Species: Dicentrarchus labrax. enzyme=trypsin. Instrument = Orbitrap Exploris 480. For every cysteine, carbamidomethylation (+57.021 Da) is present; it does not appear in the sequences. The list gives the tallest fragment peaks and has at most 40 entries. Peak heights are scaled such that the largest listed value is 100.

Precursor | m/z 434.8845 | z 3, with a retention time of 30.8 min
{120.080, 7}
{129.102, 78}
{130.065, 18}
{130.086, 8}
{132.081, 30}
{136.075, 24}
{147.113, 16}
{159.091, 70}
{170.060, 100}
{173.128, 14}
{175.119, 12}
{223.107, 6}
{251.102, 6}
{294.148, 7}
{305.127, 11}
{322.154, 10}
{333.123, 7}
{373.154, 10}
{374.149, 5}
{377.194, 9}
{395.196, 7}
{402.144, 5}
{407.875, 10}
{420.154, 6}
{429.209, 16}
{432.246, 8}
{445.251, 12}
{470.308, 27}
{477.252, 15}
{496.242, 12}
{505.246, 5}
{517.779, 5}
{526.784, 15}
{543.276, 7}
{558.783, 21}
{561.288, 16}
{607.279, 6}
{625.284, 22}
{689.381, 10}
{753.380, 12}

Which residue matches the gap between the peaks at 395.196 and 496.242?
It works out to 101.046, which fits threonine (T) (residue mass 101.048).

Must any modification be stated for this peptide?
Yes. The peptide carries the following: oxidation on M9.

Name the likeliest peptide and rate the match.
#1 WYSLKETTM[Oxidation]K (99%)

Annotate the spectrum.
147.113 = y1 +K | 294.148 = y2 +M[Oxidation] | 395.196 = y3 +T | 496.242 = y4 +T | 625.284 = y5 +E | 753.380 = y6 +K | 377.194 = y6++ | 477.252 = y8++ +SL | 558.783 = y9++ +Y | 129.102 = y1-H2O | 130.086 = y1-NH3 | 432.246 = y4-CH4SO | 561.288 = y5-CH4SO | 607.279 = y5-H2O | 689.381 = y6-CH4SO | 445.251 = y8-CH4SO++ | 526.784 = y9-CH4SO++ | 322.154 = a2 | 429.209 = prec-NH3+++ | 136.075 = imm. Y | 159.091 = imm. W

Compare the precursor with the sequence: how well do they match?
Error in ppm: -0.7 (calculated m/z 434.8848).